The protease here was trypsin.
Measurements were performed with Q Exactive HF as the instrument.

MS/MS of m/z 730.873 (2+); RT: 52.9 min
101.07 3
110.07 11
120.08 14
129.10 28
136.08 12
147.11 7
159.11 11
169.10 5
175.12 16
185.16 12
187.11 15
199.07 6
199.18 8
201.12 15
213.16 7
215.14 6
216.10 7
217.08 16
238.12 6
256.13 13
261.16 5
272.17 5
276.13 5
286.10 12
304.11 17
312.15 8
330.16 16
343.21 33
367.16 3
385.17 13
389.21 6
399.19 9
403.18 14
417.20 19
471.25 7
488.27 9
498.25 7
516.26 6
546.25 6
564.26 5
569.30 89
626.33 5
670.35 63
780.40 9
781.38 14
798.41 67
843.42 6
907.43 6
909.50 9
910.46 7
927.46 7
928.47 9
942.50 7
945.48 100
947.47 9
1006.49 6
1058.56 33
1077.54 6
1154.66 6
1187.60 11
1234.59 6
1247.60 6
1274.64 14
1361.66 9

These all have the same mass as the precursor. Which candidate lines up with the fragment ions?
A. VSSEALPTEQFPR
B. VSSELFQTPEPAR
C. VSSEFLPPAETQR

B, which is VSSELFQTPEPAR. Matched b and y ions: 9 for A, 13 for B and 9 for C.

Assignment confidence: confident
Labelled peaks: 175.12 [y(1)], 343.21 [y(3)], 569.30 [y(5)], 670.35 [y(6)], 798.41 [y(7)], 945.48 [y(8)], 1058.56 [y(9)], 1187.60 [y(10)], 1274.64 [y(11)], 1361.66 [y(12)], 187.11 [b(2)], 403.18 [b(4)], 516.26 [b(5)], 780.40 [y(7)-H2O], 781.38 [y(7)-NH3], 927.46 [y(8)-H2O], 169.10 [b(2)-H2O], 256.13 [b(3)-H2O], 385.17 [b(4)-H2O], 498.25 [b(5)-H2O], 159.11 [a(2)], 488.27 [a(5)], 199.07 [internal SE-H2O], 217.08 [internal SE], 261.16 [internal LF], 276.13 [internal FQ], 286.10 [internal SSE-H2O], 304.11 [internal SSE], 312.15 [internal SEL-H2O], 330.16 [internal SEL], 417.20 [internal SSEL], 101.07 [Q immonium], 120.08 [F immonium]